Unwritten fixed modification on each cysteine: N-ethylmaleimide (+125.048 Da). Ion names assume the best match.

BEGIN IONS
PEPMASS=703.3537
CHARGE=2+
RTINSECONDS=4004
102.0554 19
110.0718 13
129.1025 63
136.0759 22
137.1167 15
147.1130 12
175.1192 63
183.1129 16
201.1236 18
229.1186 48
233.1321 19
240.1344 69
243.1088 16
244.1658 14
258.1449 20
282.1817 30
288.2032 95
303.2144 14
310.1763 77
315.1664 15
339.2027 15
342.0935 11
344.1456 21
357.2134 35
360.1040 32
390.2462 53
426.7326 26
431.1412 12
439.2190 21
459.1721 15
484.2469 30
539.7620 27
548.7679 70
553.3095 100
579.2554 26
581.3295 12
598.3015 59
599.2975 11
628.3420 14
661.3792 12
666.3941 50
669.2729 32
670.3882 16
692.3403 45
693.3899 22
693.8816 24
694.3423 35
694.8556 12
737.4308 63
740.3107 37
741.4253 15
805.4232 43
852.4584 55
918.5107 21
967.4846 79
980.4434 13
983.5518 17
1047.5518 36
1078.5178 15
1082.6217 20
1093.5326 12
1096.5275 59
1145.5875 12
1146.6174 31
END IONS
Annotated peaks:
- y1+, 175.1192
- y2+, 303.2144
- y3+, 390.2462
- y4+, 553.3095
- y5+, 666.3941
- y6+, 737.4308
- y7+, 852.4584
- y7++, 426.7326
- y8+, 967.4846
- y8++, 484.2469
- y9+, 1096.5275
- y9++, 548.7679
- y10++, 598.3015
- b3+, 310.1763
- b4+, 439.2190
- b6+, 669.2729
- b7+, 740.3107
- y9-H2O+, 1078.5178
- y9-H2O++, 539.7620
- a2+, 183.1129
- a3+, 282.1817
- precursor-H2O++, 694.3423
- int. VE-CO, 201.1236
- int. VE, 229.1186
- int. EDD-H2O, 342.0935
- int. VED, 344.1456
- int. EDD, 360.1040
- int. EDDA, 431.1412
- int. VEDD, 459.1721
- immonium E, 102.0554
- immonium Y, 136.0759
Ranked matches:
#1 (-17.03)-QVVEDDAIYSKR, probability 99%
Modified residues: cyclisation to pyroglutamate on the N-terminus; Share of listed intensity explained: 60%; Backbone bonds with an ion: 10 of 11; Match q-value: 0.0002; Protein: Nuclear pore complex protein Nup50 (Nup50, Q7K0D8); Position in protein: 452-463; Neutral mass: 1404.693 Da; Order not fixed by the main ion series: Q1-V2
Probably co-isolated: EKVELILEQM(+15.99)R [z=2] - b2+ 258.1449, b3+ 357.2134, y4+ 579.2554, y5+ 692.3403, y6+ 805.4232, y7+ 918.5107, y8+ 1047.5518, y9+ 1146.6174

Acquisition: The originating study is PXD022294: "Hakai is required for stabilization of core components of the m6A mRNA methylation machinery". The specimen is from Drosophila melanogaster. Experimental condition: strain: S2R+; material: cells; silac mix: Hakai knockdown (heavy) vs lacZ control knockdown (light), forward. The digestion used trypsin. MS instrument: Q Exactive Plus | fragmentation: HCD.